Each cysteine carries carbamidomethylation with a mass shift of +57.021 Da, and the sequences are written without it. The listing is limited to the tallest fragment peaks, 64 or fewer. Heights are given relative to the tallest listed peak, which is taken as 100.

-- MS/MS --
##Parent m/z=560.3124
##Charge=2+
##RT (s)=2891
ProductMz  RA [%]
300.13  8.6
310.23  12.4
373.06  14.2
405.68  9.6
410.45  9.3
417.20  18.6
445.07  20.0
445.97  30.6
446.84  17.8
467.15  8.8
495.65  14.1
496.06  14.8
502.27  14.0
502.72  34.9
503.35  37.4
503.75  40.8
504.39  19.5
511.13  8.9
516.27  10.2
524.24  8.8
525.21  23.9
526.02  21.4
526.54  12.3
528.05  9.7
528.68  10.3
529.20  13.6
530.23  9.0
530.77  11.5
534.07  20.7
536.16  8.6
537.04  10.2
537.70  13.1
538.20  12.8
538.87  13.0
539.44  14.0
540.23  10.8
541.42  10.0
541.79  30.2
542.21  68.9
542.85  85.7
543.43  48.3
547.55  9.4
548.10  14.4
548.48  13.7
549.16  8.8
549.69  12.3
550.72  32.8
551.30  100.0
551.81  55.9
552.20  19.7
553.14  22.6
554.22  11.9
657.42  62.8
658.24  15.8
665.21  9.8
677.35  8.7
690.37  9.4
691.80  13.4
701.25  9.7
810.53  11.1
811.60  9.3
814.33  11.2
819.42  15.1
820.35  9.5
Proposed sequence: LADFGLAREK
Probability: 0.90
Other possibilities: none
Calculated mass: 1118.6084 Da
Mass error: +1.6 ppm
Share of listed intensity explained: 14%
Bond coverage: 3 of 9
Neutral mass: 1118.610 Da
Order not fixed by the main ion series: A2-D3, F4-L6, A7-K10
Assignments:
300.13 b3
503.35 y4
503.75 y9++
551.30 prec-H2O++

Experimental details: Origin (species): Arabidopsis thaliana. Seedlings grown 12 days on Cu-sufficient or Cu-deficient plates; TST-AGO1 complexes purified on Strep-Tactin XT; short SDS-PAGE, in-gel trypsin digestion, C18 desalting; nanoLC C18 60 min gradient, Orbitrap Fusion positive DDA Top50 with CID ion-trap MS/MS. Sample conditions: strain: Col-0; material: seedlings; time: 12 days growth; extract: Strep-Tactin affinity purification of TST-AGO1 complexes. The digest was prepared with trypsin. Instrument used: Orbitrap Fusion. Fragmentation used: CID. The fragment scans are low resolution (about ±0.5 m/z).